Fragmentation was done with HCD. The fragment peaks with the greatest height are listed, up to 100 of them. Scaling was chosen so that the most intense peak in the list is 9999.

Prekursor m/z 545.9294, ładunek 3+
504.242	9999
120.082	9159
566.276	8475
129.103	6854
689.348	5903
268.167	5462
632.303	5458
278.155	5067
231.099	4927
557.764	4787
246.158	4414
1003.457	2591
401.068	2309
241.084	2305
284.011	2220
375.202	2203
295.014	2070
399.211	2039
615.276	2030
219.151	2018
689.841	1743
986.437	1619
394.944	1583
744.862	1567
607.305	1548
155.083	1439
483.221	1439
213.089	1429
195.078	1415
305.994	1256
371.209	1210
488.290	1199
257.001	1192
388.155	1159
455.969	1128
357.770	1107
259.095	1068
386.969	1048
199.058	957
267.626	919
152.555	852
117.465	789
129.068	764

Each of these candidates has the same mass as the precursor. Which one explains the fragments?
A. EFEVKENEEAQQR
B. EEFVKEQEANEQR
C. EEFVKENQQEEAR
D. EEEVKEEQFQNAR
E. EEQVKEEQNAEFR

C.

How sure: near certain
What each peak is: 246.158 = y2, 375.202 = y3, 504.242 = y4, 632.303 = y5, 1003.457 = y8, 566.276 = y9^2, 689.348 = y11^2, 259.095 = b2, 615.276 = y5-NH3, 986.437 = y8-NH3, 607.305 = y10-NH3^2, 744.862 = y12-H2O^2, 241.084 = b2-H2O, 388.155 = b3-H2O, 557.764 = b9-H2O^2, 231.099 = a2, 120.082 = imm(F)